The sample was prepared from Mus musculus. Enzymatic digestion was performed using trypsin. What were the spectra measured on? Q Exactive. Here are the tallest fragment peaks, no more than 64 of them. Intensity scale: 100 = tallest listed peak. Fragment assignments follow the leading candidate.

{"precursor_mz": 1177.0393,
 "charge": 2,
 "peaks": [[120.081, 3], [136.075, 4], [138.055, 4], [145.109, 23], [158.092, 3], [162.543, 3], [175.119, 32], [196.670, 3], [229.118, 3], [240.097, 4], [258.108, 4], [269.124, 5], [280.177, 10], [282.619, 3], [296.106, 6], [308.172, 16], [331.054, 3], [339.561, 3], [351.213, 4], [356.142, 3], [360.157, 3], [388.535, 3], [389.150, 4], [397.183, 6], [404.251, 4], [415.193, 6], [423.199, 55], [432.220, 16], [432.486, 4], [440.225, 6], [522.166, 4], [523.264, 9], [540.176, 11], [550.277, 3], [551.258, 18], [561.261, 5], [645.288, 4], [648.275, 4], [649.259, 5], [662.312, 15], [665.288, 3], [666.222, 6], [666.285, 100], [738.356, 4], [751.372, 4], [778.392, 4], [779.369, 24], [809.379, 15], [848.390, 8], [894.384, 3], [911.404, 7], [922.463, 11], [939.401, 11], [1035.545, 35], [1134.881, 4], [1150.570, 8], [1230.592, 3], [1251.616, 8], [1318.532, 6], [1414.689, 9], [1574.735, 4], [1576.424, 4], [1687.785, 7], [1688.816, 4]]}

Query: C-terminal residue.
Arginine, R.

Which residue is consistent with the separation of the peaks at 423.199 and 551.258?
They sit 128.059 apart, and that matches glutamine (Q) (residue mass 128.059).

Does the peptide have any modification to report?
Yes, it is modified: an iTRAQ 4-plex tag on the N-terminus and carbamidomethylation on C6.

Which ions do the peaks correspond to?
y1+ +R 175.119
y3+ +QE 432.220
y4+ +E 561.261
y5+ +T 662.312
y6+ +F 809.379
y7+ +L 922.463
y8+ +I 1035.545
y9+ +D 1150.570
y10+ +T 1251.616
y11+ +Y 1414.689
y13+ +LC(+57.02) 1687.785
b1+ +(+144.10)-Y 308.172
b2+ +D 423.199
b3+ +Q 551.258
b4+ +D 666.285
b5+ +L 779.369
b6+ +C(+57.02) 939.401
b9+ +YTD 1318.532
y1-NH3+ 158.092
y3-NH3+ 415.193
y5-NH3+ 645.288
b4-H2O+ 648.275
b4-NH3+ 649.259
a1+ 280.177
a3+ 523.264
a5+ 751.372
a6+ 911.404
internal DL 229.118
internal EQ-H2O 240.097
internal EQ 258.108
internal DLC(+57.02) 389.150
internal C(+57.02)YTD 540.176
F immonium 120.081
Y immonium 136.075
cleaved tag 145.109

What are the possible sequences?
- (+144.10)-YDQDLC(+57.02)YTDILFTEQER | 0.99

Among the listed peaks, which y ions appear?
y1, y3, y4, y5, y6, y7, y8, y9, y10, y11 and y13.

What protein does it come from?
116 kDa U5 small nuclear ribonucleoprotein component (Eftud2, O08810), residues 160 to 176.

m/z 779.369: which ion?
The peak at m/z 779.369 is assigned to b5+, which represents the first 5 residues (YDQDL), charge 1+.